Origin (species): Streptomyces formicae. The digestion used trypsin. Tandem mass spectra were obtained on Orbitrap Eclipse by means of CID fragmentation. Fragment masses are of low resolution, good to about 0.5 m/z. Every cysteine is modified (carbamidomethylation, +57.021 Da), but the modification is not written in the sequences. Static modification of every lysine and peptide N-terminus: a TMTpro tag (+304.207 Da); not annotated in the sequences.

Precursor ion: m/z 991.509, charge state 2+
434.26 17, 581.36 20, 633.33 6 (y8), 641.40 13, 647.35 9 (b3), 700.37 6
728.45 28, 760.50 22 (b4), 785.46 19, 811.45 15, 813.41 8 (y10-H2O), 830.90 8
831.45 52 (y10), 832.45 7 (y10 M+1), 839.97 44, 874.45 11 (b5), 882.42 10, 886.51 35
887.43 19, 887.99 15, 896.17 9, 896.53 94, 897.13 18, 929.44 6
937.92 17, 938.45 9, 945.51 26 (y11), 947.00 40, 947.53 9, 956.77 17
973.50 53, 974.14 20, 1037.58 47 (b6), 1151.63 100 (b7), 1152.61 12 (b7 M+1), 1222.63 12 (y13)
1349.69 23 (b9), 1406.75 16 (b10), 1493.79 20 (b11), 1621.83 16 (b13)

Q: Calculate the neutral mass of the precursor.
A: In daltons, 1981.003, from (m/z − 1.00728) × 2.

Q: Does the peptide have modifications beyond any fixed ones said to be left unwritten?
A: No, nothing to report.

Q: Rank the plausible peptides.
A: DVQLNYNPTGSGAGITA
Reliability: very high, 99%